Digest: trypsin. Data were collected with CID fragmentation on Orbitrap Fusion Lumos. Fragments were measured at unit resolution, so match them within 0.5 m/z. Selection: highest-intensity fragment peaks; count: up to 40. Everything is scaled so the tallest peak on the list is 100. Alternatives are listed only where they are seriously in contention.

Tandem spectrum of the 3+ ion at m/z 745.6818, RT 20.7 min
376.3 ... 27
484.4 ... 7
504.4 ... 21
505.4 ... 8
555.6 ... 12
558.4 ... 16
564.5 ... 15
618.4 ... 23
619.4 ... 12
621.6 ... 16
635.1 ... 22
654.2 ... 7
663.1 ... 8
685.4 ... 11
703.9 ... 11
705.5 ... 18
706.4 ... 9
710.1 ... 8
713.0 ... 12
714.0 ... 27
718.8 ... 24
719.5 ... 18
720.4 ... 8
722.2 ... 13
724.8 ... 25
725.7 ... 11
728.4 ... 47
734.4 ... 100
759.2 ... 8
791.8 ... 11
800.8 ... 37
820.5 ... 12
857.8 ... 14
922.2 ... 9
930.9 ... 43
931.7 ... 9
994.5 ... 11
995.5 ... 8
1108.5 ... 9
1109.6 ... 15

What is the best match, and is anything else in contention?
1. (+229.16)-SGAIM(+15.99)C(+57.02)ENC(+57.02)M(+15.99)TTNQK(+229.16)	firm, 99%

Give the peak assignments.
y1 (376.3) | y2 (504.4) | y3 (618.4) | y4 (719.5) | y5 (820.5) | y6(2+) (484.4) | y7(2+) (564.5) | y8(2+) (621.6) | b4 (558.4) | b5 (705.5) | b7 (994.5) | b8 (1108.5) | b9(2+) (635.1) | b14(2+) (930.9) | y7-H2O (1109.6) | y2 13C (505.4) | y3 13C (619.4) | b5 13C (706.4) | y4 13C (720.4) | b7 13C (995.5)